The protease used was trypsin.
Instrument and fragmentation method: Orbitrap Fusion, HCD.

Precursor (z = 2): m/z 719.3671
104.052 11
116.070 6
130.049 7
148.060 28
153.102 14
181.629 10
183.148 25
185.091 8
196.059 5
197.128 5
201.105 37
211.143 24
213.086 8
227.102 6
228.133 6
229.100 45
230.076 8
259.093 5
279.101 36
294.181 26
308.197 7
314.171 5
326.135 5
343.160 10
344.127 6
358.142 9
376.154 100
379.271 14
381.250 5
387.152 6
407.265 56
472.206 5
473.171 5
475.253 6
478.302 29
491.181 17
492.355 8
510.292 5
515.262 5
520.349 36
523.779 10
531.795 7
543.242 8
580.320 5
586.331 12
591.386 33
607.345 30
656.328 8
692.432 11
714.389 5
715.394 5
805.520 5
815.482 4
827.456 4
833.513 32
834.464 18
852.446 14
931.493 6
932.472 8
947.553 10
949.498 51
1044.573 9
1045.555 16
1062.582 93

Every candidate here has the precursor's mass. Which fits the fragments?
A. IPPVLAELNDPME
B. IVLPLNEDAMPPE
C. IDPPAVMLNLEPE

IPPVLAELNDPME, labeled A. Ion matches (b and y): 12 for A, 1 for B and 1 for C.

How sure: high
Fragment annotation: immonium M = 104.05, y1-H2O = 130.05, y1 = 148.06, a2 = 183.15, int DP-CO = 185.09, int PV = 197.13, int PM-CO = 201.11, b2 = 211.14, int DP = 213.09, int LN = 228.13, int PM = 229.10, int ND = 230.08, y2 = 279.10, int PPV = 294.18, b3 = 308.20, int LAE = 314.17, int LND = 343.16, int DPM = 344.13, y3-H2O = 358.14, y3 = 376.15, a4 = 379.27, int PVLA = 381.25, b4 = 407.27, int ELND = 472.21, y4-H2O = 473.17, int PPVLA = 478.30, y4 = 491.18, a5 = 492.36, int PVLAE = 510.29, b5 = 520.35, b6 = 591.39, int PPVLAE = 607.35, a8 = 805.52, b8 = 833.51, b9 = 947.55, b10-H2O = 1044.57, b10-NH3 = 1045.56, b10 = 1062.58